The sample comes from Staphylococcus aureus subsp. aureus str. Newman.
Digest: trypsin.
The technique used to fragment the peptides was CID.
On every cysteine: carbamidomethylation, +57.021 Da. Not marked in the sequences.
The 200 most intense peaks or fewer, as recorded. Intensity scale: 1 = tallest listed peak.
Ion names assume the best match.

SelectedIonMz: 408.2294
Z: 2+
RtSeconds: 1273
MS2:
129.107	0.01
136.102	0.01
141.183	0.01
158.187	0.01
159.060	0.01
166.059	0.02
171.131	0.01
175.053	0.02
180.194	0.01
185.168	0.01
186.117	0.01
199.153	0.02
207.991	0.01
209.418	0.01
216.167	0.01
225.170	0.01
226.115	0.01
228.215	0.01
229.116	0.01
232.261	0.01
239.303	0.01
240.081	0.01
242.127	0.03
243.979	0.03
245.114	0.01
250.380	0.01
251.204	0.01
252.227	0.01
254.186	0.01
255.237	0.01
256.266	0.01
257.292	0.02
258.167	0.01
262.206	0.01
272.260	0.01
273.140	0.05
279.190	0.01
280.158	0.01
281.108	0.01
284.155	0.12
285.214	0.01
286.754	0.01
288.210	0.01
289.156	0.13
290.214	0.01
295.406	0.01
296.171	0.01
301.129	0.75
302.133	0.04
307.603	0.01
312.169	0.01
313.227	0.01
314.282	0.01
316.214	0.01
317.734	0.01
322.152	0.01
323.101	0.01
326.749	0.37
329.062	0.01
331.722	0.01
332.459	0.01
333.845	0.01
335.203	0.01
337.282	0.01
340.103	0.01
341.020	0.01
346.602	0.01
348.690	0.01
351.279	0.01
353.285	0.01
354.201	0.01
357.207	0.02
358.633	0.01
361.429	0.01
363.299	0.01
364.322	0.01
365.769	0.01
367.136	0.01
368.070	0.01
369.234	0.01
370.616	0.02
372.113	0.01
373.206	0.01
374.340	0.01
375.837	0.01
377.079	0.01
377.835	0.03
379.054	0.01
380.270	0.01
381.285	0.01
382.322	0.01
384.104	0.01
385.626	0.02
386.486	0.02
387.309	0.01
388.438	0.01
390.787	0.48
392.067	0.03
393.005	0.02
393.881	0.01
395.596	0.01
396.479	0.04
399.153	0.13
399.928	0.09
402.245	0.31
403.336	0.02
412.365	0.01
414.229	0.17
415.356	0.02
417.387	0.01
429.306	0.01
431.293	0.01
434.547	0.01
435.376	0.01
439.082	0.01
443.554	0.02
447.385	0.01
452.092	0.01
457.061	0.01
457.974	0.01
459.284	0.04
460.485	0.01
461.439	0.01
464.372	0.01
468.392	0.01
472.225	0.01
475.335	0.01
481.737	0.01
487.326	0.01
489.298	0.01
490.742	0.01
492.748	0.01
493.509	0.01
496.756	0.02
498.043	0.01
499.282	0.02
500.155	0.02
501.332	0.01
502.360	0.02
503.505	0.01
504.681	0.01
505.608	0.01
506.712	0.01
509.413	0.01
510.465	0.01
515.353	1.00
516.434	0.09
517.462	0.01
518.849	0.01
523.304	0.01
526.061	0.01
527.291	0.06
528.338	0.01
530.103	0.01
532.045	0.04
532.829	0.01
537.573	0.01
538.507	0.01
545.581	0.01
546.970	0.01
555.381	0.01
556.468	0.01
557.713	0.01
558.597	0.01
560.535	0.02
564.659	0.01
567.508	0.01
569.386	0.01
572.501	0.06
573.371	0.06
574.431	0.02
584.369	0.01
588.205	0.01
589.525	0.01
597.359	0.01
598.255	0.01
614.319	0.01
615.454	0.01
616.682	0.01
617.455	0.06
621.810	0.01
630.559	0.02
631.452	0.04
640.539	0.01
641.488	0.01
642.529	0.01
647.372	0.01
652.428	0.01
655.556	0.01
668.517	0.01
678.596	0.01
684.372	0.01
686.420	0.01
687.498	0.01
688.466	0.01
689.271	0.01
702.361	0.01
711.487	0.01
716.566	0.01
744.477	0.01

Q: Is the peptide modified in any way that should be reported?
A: No, none.

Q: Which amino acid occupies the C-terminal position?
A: R (arginine).

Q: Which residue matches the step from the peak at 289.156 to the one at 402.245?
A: A residue mass of 113.084, that of leucine or isoleucine (L/I), matches the observed gap of 113.089.

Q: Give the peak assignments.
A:
- 301.129: b2
- 402.245: y4
- 414.229: b3
- 289.156: y3
- 527.291: b4
- 273.140: a2
- 302.133: b2 isotope
- 258.167: y5^2+
- 312.169: b6-18^2+

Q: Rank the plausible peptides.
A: YHLLGGR 95%

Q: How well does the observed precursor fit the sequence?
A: -0.9 ppm, based on a calculated m/z of 408.2298.

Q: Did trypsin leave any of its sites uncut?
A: None present.